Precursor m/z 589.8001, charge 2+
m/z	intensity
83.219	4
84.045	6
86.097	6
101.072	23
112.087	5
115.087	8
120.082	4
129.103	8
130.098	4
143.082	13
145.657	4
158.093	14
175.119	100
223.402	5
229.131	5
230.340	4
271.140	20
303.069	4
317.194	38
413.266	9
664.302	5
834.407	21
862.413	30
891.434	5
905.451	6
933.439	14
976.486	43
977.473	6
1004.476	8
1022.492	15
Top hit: no confident match
Observed mass: 1177.586 Da

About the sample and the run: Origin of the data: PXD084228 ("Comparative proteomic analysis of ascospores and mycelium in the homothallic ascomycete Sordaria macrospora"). The sample derives from Sordaria macrospora. Sample conditions: genotype: wild type; medium: SWG medium. Enzymatic digestion was performed using trypsin. Setup: Q Exactive HF, HCD.